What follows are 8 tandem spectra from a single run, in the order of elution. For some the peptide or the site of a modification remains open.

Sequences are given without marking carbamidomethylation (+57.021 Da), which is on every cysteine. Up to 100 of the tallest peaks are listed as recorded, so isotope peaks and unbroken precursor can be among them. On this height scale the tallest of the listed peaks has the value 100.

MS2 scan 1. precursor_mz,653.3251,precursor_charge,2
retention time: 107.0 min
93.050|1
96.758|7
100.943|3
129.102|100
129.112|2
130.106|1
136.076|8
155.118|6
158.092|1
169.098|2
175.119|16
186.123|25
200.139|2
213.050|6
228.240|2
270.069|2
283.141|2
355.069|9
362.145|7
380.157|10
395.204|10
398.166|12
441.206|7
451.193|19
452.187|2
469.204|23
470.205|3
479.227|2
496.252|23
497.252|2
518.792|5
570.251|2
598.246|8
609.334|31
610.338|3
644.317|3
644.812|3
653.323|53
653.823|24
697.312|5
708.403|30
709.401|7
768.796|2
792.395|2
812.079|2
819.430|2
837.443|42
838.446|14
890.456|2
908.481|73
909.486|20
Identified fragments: 175.119 y1 +R, 395.204 y3 +GY, 496.252 y4 +T, 609.334 y5 +I, 708.403 y6 +V, 837.443 y7 +E, 908.481 y8 +A, 518.792 y9^2 +K, 213.050 b2 +DN(-17.03), 270.069 b3 +G, 398.166 b4 +K, 469.204 b5 +A, 598.246 b6 +E, 697.312 b7 +V, 158.092 y1-NH3, 479.227 y4-NH3, 819.430 y7-H2O, 380.157 b4-H2O, 451.193 b5-H2O, 792.395 b8-H2O, 441.206 a5, 570.251 a6, 644.317 precursor-H2O^2, 653.323 precursor^2, 186.123 internal-GK, 200.139 internal-KA, 283.141 internal-N(-17.03)GK, 129.112 Imm-R, 136.076 Imm-Y, 470.205 b5 isotope, 497.252 y4 isotope, 610.338 y5 isotope, 653.823 precursor^2 isotope, 709.401 y6 isotope, 838.446 y7 isotope, 909.486 y8 isotope
First choice: DN(-17.03)GKAEVITGYR [75%]

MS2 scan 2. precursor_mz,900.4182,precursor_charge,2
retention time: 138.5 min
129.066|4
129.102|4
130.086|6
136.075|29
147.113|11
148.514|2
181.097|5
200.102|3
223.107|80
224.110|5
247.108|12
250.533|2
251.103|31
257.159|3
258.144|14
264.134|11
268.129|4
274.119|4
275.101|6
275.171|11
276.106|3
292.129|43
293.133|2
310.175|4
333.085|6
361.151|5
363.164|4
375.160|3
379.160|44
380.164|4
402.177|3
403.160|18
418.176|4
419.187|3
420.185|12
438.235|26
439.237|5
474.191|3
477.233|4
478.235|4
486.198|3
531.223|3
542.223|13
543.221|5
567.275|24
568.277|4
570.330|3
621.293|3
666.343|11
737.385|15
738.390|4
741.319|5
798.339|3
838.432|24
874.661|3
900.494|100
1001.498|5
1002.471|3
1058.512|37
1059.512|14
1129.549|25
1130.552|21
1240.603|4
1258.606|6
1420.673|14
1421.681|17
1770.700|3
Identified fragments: 147.113 y1 +K, 275.171 y2 +Q, 438.235 y3 +Y, 567.275 y4 +E, 666.343 y5 +V, 737.385 y6 +A, 838.432 y7 +T, 1001.498 y8 +Y, 1058.512 y9 +G, 1129.549 y10 +A, 1420.673 y12 +YQ, 251.103 b2 +SY, 379.160 b3 +Q, 542.223 b4 +Y, 741.319 b6 +QA, 798.339 b7 +G, 129.102 y1-H2O, 130.086 y1-NH3, 257.159 y2-H2O, 258.144 y2-NH3, 361.151 b3-H2O, 223.107 a2, 129.066 internal-AG, 200.102 internal-QA, 264.134 internal-YQ-CO, 292.129 internal-YQ, 363.164 internal-YQA, 420.185 internal-QYQ, 136.075 Imm-Y, 224.110 a2 isotope, 293.133 internal-YQ isotope, 380.164 b3 isotope, 439.237 y3 isotope, 568.277 y4 isotope, 738.390 y6 isotope, 1059.512 y9 isotope, 1130.552 y10 isotope, 1421.681 y12 isotope
First choice: SYQYQAGYTAVEYQK picked at isotope +1 [99%]

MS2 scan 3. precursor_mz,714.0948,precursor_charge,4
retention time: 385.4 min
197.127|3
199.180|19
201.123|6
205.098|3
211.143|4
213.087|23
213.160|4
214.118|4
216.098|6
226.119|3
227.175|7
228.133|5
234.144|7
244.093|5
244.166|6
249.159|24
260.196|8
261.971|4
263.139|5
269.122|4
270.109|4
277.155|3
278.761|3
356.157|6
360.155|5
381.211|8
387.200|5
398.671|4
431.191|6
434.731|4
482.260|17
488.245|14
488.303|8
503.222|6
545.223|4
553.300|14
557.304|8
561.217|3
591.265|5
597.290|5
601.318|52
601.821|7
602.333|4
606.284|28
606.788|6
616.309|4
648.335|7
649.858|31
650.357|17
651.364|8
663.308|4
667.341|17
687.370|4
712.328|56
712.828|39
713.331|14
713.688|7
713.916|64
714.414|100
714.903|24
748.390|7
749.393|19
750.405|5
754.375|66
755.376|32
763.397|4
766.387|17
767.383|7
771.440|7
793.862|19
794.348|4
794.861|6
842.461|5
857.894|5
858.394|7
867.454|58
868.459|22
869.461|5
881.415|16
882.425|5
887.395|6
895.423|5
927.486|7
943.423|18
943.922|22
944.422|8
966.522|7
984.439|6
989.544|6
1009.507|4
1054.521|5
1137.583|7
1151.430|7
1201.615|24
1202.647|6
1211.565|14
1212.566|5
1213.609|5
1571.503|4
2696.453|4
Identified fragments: 234.144 y2 +SK, 381.211 y3 +F, 482.260 y4 +T, 553.300 y5 +A, 277.155 y5^2, 667.341 y6 +N, 754.375 y7 +S, 867.454 y8 +I, 966.522 y9 +V, 1137.583 y11 +GN, 488.303 b4, 766.387 b6 +YD, 881.415 b7 +D, 1009.507 b8 +K, 1211.565 b10 +SD, 606.284 b10^2, 712.328 b12^2 +PD, 793.862 b13^2 +Y, 857.894 b14^2 +Q, 591.265 b15^3 +G, 943.423 b16^2 +N, 748.390 b6-H2O, 597.290 b10-H2O^2, 984.439 b17-NH3^2, 201.123 internal-IS, 213.087 internal-DP, 213.160 internal-VI, 214.118 internal-NV, 606.788 b10^2 isotope, 712.828 b12^2 isotope, 713.331 b12^2 2nd isotope, 749.393 b6-H2O isotope, 755.376 y7 isotope, 767.383 b6 isotope, 858.394 b14^2 isotope, 868.459 y8 isotope, 869.461 y8 2nd isotope, 882.425 b7 isotope, 943.922 b16^2 isotope, 944.422 b16^2 2nd isotope, 1212.566 b10 isotope
First choice: RLFAYDDKSDPDYQGNVISNATFSK picked at isotope +2 [99%]

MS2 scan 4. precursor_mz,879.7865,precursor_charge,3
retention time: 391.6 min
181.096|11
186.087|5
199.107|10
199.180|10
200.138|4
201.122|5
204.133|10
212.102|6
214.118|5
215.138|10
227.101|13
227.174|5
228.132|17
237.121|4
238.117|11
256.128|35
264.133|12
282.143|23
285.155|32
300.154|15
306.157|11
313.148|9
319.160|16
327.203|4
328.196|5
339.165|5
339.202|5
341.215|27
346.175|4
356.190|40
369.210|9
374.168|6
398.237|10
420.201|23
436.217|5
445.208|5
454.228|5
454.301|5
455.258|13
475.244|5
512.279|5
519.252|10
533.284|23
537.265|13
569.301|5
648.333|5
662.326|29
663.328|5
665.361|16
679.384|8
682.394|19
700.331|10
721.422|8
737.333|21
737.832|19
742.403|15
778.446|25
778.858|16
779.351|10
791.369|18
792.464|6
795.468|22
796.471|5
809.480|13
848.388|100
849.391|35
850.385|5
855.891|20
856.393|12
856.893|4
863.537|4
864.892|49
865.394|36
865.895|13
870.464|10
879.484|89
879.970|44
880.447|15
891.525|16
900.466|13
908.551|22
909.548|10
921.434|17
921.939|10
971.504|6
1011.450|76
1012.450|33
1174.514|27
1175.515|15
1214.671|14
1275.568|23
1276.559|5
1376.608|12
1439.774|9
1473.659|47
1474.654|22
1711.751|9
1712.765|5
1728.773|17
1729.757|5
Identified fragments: 306.157 y2 +MR, 420.201 y3 +N, 533.284 y4 +I, 662.326 y5 +E, 791.369 y6 +E, 848.388 y7 +G, 1011.450 y8 +Y, 1174.514 y9 +Y, 1275.568 y10 +T, 1376.608 y11 +T, 1473.659 y12 +P, 737.333 y12^2, 1728.773 y15 +PGT, 864.892 y15^2, 921.434 y16^2 +L, 285.155 b3 +AVN, 356.190 b4 +A, 455.258 b5 +V, 569.301 b6 +N, 795.468 b8 +LL, 908.551 b9 +L, 778.858 y13-H2O^2, 1711.751 y15-NH3, 855.891 y15-H2O^2, 339.165 b4-NH3, 665.361 b7-NH3, 778.446 b8-NH3, 891.525 b9-NH3, 328.196 a4, 181.096 internal-TP-H2O, 186.087 internal-NA, 199.107 internal-TP, 199.180 internal-LL-CO, 200.138 internal-NL-CO, 214.118 internal-VN, 227.174 internal-LL, 228.132 internal-NL, 238.117 internal-PGT-H2O, 256.128 internal-PGT, 282.143 internal-TPT-H2O, 300.154 internal-TPT, 327.203 internal-VNL, 341.215 internal-NLL, 369.210 internal-LPGT, 398.237 internal-AVNL, 454.228 internal-PGTPT, 454.301 internal-NLLL, 663.328 y5 isotope, 737.832 y12^2 isotope, 796.471 b8 isotope, 849.391 y7 isotope, 856.393 y15-H2O^2 isotope, 856.893 y15-H2O^2 2nd isotope, 865.394 y15^2 isotope, 865.895 y15^2 2nd isotope, 909.548 b9 isotope, 921.939 y16^2 isotope, 1012.450 y8 isotope, 1175.515 y9 isotope, 1474.654 y12 isotope, 1712.765 y15-NH3 isotope
First choice: AVNAVNLLLPGTPTTYYGEEINMR picked at isotope +1 [99%]

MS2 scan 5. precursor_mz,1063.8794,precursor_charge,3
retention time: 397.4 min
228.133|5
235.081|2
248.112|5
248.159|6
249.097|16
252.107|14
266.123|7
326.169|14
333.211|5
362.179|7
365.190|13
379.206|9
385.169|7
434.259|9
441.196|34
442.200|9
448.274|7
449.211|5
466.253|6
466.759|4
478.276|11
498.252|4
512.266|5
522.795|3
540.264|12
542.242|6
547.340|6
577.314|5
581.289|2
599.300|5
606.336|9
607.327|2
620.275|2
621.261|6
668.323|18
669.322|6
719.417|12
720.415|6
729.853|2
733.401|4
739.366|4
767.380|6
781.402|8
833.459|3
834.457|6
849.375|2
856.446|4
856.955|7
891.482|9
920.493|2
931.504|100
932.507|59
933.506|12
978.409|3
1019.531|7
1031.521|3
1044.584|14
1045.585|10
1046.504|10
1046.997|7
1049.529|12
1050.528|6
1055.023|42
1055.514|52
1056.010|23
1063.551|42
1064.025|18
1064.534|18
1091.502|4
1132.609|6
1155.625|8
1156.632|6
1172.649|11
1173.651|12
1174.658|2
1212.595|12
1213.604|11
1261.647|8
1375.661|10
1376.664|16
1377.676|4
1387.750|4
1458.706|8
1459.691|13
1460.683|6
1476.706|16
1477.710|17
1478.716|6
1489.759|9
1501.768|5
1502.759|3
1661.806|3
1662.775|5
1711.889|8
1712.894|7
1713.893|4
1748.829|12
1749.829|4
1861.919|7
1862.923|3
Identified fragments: 333.211 y3 +SVK, 434.259 y4 +T, 547.340 y5 +I, 733.401 y7 +GE, 834.457 y8 +T, 931.504 y9 +P, 466.253 y9^2, 1044.584 y10 +I, 522.795 y10^2, 1172.649 y11 +Q, 1501.768 y14 +DDV, 1711.889 y16 +PL, 856.446 y16^2, 252.107 b2 +NH, 365.190 b3 +I, 478.276 b4 +I, 606.336 b5 +Q, 719.417 b6 +I, 833.459 b7 +N, 920.493 b8 +S, 1049.529 b9 +E, 1212.595 b10 +Y, 1375.661 b11 +Y, 1476.706 b12 +T, 1155.625 y11-NH3, 235.081 b2-NH3, 1031.521 b9-H2O, 1458.706 b12-H2O, 1459.691 b12-NH3, 729.853 b12-H2O^2, 228.133 internal-IN, 326.169 internal-PLD, 385.169 internal-PTGE, 441.196 internal-PLDD, 498.252 internal-PTGEI, 540.264 internal-PLDDV, 599.300 internal-PTGEIT, 668.323 internal-PLDDVQ, 442.200 internal-PLDD isotope, 466.759 y9^2 isotope, 669.322 internal-PLDDVQ isotope, 720.415 b6 isotope, 856.955 y16^2 isotope, 932.507 y9 isotope, 933.506 y9 2nd isotope, 1045.585 y10 isotope, 1050.528 b9 isotope, 1156.632 y11-NH3 isotope, 1173.651 y11 isotope, 1174.658 y11 2nd isotope, 1213.604 b10 isotope, 1376.664 b11 isotope, 1377.676 b11 2nd isotope, 1460.683 b12-NH3 isotope, 1477.710 b12 isotope, 1478.716 b12 2nd isotope, 1502.759 y14 isotope, 1712.894 y16 isotope, 1713.893 y16 2nd isotope
First choice: NHIIQINSEYYTPLDDVQIPTGEITSVK picked at isotope +2 [99%]

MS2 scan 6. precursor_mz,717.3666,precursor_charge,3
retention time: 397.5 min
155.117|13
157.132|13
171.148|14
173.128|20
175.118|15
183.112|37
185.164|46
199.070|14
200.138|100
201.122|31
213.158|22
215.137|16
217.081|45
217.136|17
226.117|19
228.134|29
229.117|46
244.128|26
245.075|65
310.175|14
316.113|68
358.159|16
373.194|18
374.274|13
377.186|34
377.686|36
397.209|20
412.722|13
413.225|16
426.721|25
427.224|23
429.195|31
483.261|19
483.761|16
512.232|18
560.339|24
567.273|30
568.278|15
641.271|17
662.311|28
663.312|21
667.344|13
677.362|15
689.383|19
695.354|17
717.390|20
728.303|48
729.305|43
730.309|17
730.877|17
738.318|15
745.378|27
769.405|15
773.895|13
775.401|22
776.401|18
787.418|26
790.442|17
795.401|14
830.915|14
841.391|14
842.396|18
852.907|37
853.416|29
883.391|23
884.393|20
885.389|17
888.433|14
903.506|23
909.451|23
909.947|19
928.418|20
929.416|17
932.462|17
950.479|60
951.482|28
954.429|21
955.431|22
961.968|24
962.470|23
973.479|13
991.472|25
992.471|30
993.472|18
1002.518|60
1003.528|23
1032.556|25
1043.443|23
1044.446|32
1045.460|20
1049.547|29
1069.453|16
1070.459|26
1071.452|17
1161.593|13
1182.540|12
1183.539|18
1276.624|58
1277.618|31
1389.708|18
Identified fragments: 567.273 y4, 883.391 y7 +GCV, 954.429 y8 +A, 1069.453 y9 +D, 1182.540 y10 +L, 244.128 b2 +KD, 377.186 b6^2, 426.721 b7^2 +V, 483.261 b8^2 +L, 226.117 b2-H2O, 992.471 b17-NH3^2, 377.686 b6^2 isotope, 427.224 b7^2 isotope, 483.761 b8^2 isotope, 568.278 y4 isotope, 884.393 y7 isotope, 885.389 y7 2nd isotope, 955.431 y8 isotope, 1070.459 y9 isotope, 1183.539 y10 isotope
First choice: KDPFHQVLLDAGCVYQEK picked at isotope +3 [90%]

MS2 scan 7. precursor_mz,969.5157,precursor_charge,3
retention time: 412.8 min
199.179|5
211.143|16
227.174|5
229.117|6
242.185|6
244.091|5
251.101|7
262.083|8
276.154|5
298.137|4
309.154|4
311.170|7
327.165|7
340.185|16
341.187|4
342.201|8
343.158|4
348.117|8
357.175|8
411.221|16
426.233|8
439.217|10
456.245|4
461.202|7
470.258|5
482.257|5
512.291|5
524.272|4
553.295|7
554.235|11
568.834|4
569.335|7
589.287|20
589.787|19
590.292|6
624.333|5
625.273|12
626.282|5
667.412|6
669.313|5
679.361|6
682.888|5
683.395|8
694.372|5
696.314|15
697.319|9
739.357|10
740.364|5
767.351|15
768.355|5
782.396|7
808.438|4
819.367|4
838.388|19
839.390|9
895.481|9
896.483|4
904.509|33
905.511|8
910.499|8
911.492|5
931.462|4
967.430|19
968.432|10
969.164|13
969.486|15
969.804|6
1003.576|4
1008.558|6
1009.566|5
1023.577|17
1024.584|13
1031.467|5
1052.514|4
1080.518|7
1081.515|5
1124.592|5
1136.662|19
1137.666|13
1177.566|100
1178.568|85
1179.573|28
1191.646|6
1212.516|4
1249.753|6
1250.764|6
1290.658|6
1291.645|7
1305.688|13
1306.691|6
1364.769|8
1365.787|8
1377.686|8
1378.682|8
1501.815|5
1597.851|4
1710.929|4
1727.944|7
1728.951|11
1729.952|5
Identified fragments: 276.154 y2 +EK, 439.217 y3 +Y, 554.235 y4 +D, 625.273 y5 +A, 696.314 y6 +A, 767.351 y7 +A, 838.388 y8 +A, 967.430 y9 +E, 1080.518 y10 +L, 1177.566 y11 +P, 589.287 y11^2, 1290.658 y12 +L, 1377.686 y13 +S, 242.185 b2 +KL, 667.412 b6, 910.499 b9 +GGE, 1023.577 b10 +I, 512.291 b10^2, 1136.662 b11 +I, 568.834 b11^2, 1249.753 b12 +L, 1364.769 b13 +D, 682.888 b13^2, 1727.944 b16 +YSL, 1597.851 b15-NH3, 1710.929 b16-NH3, 199.179 internal-II-CO, 211.143 internal-LP, 227.174 internal-II, 229.117 internal-LD, 244.091 internal-GGE, 251.101 internal-YS, 309.154 internal-PTQ-H2O, 327.165 internal-PTQ, 340.185 internal-PLE, 342.201 internal-ILD, 343.158 internal-VGGE, 357.175 internal-GGEI, 411.221 internal-PLEA, 426.233 internal-PTQV, 482.257 internal-PLEAA, 553.295 internal-PLEAAA, 341.187 internal-PLE isotope, 569.335 b11^2 isotope, 589.787 y11^2 isotope, 590.292 y11^2 2nd isotope, 626.282 y5 isotope, 683.395 b13^2 isotope, 697.319 y6 isotope, 768.355 y7 isotope, 839.390 y8 isotope, 968.432 y9 isotope, 1024.584 b10 isotope, 1081.515 y10 isotope, 1137.666 b11 isotope, 1178.568 y11 isotope, 1179.573 y11 2nd isotope, 1250.764 b12 isotope, 1378.682 y13 isotope, 1728.951 b16 isotope, 1729.952 b16 2nd isotope
First choice: KLPTQVGGEIILDYSLPLEAAAADYEK picked at isotope +2 [99%]

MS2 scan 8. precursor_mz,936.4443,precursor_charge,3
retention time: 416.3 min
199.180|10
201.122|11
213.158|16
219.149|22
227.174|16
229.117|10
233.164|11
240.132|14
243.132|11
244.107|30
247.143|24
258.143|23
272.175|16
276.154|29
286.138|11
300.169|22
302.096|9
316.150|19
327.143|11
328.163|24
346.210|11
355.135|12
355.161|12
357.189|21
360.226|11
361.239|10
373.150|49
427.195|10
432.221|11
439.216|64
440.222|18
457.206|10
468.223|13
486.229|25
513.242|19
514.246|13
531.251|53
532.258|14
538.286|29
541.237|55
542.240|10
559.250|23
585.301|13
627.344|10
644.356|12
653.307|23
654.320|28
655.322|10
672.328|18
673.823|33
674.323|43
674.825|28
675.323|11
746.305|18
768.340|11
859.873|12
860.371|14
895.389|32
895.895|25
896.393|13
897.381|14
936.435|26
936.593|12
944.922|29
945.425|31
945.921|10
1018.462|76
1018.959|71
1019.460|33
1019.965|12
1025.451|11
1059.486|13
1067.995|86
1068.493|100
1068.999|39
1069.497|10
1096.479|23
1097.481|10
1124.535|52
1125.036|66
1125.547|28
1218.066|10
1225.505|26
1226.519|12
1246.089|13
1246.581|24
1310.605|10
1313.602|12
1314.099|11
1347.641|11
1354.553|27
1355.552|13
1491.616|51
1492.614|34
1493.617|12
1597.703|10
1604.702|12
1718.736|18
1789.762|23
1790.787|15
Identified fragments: 276.154 y2 +EK, 439.216 y3 +Y, 538.286 y4 +V, 653.307 y5 +D, 768.340 y6 +D, 897.381 y7 +E, 1025.451 y8 +Q, 1096.479 y9 +A, 1225.505 y10 +E, 1354.553 y11 +E, 1491.616 y12 +H, 746.305 y12^2, 1604.702 y13 +I, 1718.736 y14 +N, 859.873 y14^2, 1789.762 y15 +A, 895.389 y15^2, 944.922 y16^2 +V, 1018.462 y17^2 +F, 1067.995 y18^2 +V, 1124.535 y19^2 +I, 1246.089 y21^2 +GW, 1310.605 y22^2 +E, 316.150 b3 +SVE, 559.250 b5 +GW, 672.328 b6 +I, 258.143 y2-H2O, 1059.486 y18-NH3^2, 355.161 b4-H2O, 541.237 b5-H2O, 654.320 b6-H2O, 531.251 a5, 201.122 internal-VE-CO, 213.158 internal-IV, 219.149 internal-VF-CO, 229.117 internal-VE, 244.107 internal-GW, 247.143 internal-VF, 272.175 internal-WI-CO, 286.138 internal-VEG, 300.169 internal-WI, 346.210 internal-VFV, 355.135 internal-EGW-H2O, 357.189 internal-GWI, 360.226 internal-IVF, 373.150 internal-EGW, 432.221 internal-FVAN, 486.229 internal-EGWI, 440.222 y3 isotope, 532.258 a5 isotope, 542.240 b5-H2O isotope, 655.322 b6-H2O isotope, 860.371 y14^2 isotope, 895.895 y15^2 isotope, 896.393 y15^2 2nd isotope, 945.425 y16^2 isotope, 945.921 y16^2 2nd isotope, 1018.959 y17^2 isotope, 1019.460 y17^2 2nd isotope, 1019.965 y17^2 3rd isotope, 1068.493 y18^2 isotope, 1068.999 y18^2 2nd isotope, 1069.497 y18^2 3rd isotope, 1097.481 y9 isotope, 1125.036 y19^2 isotope, 1125.547 y19^2 2nd isotope, 1246.581 y21^2 isotope, 1355.552 y11 isotope, 1492.614 y12 isotope, 1493.617 y12 2nd isotope
First choice: SVEGWIVFVANIHEEAQEDDVYEK picked at isotope +1 [99%]

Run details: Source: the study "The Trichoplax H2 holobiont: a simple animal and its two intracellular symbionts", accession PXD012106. The material is from Trichoplax sp. H2. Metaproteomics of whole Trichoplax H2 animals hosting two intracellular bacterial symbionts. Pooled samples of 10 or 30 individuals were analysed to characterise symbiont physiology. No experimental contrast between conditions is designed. The sample: material: whole animals. The digestion used trypsin. Precursors were fragmented using HCD; instrument: Q Exactive.